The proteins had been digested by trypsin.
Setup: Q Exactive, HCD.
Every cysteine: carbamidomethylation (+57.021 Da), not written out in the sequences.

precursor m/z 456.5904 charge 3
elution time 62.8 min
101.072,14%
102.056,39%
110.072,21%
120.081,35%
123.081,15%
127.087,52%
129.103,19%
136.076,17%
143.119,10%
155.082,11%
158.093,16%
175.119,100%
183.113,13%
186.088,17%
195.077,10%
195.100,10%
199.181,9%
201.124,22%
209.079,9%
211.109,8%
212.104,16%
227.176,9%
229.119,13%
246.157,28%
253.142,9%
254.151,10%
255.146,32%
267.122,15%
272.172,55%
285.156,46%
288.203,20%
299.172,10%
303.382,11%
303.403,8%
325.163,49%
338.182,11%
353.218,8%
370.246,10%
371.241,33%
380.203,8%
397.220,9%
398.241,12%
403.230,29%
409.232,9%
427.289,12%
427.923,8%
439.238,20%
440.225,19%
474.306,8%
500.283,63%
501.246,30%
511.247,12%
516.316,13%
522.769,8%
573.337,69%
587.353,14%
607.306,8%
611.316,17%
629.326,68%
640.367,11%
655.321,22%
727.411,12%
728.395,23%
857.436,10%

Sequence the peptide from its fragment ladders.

The 3+ precursor at m/z 456.5904 corresponds to a neutral mass of 1366.749 Da.

y-ion series, C-terminus onward, starting at 19.018 (water plus a proton):
y1 175.119: +156.101 = R
y2 272.172: +97.053 = P
y3 371.241: +99.069 = V
y4 500.283: +129.042 = E
y5 629.326: +129.043 = E
y6 728.395: +99.069 = V
y7 857.436: +129.041 = E
Last y ion to MH+: 510.32 = an open gap

The b series is read from the N-terminus and starts from a proton (1.007):
b? 285.156: +284.149 = possibly Q + R (order not shown)
b? 398.241: +113.085 = L/I
b? 640.367: +242.126 = possibly E + L/I, or K + N (order not shown)

From b 398.241, y 857.436 and the neutral mass: 113.09 = L/I

From these steps alone: [gap 284.149]LLEVEEVPR. Any L could be I.

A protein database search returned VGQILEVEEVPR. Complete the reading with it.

284.149 = VGQ (calculated 284.148)
Calculated mass 1366.746 Da; observed 1366.749 Da.

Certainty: 99%
Marked peaks:
101.07: imm. Q
102.06: imm. E
129.10: a2
158.09: y1-NH3
175.12: y1
255.15: y2-NH3
272.17: y2
285.16: b3
299.17: GQI internal
370.25: a4
371.24: y3
398.24: b4
500.28: y4
611.32: y5-H2O
629.33: y5
640.37: b6
728.40: y6
857.44: y7